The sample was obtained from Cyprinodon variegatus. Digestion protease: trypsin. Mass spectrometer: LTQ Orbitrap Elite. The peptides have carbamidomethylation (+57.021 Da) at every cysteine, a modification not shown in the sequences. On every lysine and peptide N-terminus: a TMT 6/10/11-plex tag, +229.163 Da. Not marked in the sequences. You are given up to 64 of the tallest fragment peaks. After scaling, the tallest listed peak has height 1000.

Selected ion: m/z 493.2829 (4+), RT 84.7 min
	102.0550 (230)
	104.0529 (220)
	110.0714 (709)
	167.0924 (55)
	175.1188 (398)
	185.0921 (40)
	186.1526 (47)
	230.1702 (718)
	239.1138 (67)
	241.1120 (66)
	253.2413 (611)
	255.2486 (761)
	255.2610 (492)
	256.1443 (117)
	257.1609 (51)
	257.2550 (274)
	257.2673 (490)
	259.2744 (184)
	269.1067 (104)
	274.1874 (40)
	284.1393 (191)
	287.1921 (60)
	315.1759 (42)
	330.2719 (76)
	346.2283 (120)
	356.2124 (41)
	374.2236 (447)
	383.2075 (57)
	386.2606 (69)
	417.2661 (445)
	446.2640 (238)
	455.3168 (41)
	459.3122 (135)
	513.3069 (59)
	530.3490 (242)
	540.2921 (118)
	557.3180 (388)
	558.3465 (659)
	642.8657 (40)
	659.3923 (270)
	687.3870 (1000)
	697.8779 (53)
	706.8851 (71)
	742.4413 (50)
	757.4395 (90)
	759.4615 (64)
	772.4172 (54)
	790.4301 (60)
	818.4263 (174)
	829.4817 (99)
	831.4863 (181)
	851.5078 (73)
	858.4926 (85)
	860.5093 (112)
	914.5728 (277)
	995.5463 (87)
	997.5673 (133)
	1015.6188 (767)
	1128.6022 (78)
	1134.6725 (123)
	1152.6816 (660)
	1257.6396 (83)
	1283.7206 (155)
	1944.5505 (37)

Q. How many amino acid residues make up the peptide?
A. Residues: 13.

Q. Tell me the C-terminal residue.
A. Residue: arginine (R).

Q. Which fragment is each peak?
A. imm E at 102.0550; imm M at 104.0529; imm H at 110.0714; y1 at 175.1188; intact tag at 230.1702; internal-HT at 239.1138; internal-MH-CO at 241.1120; internal-PW-CO at 256.1443; y2-NH3 at 257.1609; internal-MH at 269.1067; y2 at 274.1874; internal-PW at 284.1393; b1 at 287.1921; a2 at 346.2283; b2-H2O at 356.2124; b2 at 374.2236; internal-PWV at 383.2075; a3 at 417.2661; internal-KP at 455.3168; internal-TK at 459.3122; a4 at 530.3490; y4-NH3 at 540.2921; y4 at 557.3180; b4 at 558.3465; a5 at 659.3923; b5 at 687.3870; y9-H2O++ at 697.8779; y9++ at 706.8851; internal-TKPW at 742.4413; y11-NH3++ at 790.4301; b6 at 818.4263; y5 at 914.5728; y6 at 1015.6188; y7-H2O at 1134.6725; y7 at 1152.6816; y8 at 1283.7206

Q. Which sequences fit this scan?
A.
- GSALEMHTKPWVR (prob. 99%)

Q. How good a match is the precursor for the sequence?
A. A theoretical m/z of 493.2816 puts the error at +2.6 ppm.

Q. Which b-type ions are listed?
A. b1, b2, b4, b5 and b6.

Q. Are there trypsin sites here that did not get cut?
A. The peptide contains none.

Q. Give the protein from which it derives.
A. Betaine-homocysteine methyltransferase (A0A3Q2E172), residues 337 to 349; the same sequence is also encoded elsewhere (other genes: 5).